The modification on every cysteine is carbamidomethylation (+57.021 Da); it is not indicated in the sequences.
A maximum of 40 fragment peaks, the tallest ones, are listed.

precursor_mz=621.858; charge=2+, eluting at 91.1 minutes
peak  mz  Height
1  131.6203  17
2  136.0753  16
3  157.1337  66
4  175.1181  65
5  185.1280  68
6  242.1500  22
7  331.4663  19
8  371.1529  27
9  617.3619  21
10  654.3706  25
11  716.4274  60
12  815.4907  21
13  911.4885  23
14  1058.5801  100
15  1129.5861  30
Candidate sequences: {"IAGADVVSELLR": 0.99}
Modified residues: none
Formula: C54H95N15O18
Monoisotopic mass: 1241.6980 Da
Cleavages seen: 6 of 11
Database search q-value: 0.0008
Measured neutral mass: 1241.701 Da
Order taken from the database: I1-A2, A4-D5, S8-L11
Fragment annotation: 1058.5801 -> y10, 185.1280 -> b2, 157.1337 -> a2, 175.1181 -> y1, 716.4274 -> y6, 242.1500 -> b3, 617.3619 -> y5, 815.4907 -> y7

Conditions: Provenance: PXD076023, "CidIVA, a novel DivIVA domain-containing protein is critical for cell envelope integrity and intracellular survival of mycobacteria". The sample: organism: Mycobacterium smegmatis; material: cell lysate immunoprecipitate; treatment: anti-FLAG pull-down; time: 12 h growth. Protease used: trypsin. Spectra were acquired by HCD fragmentation; the instrument was orbitrap.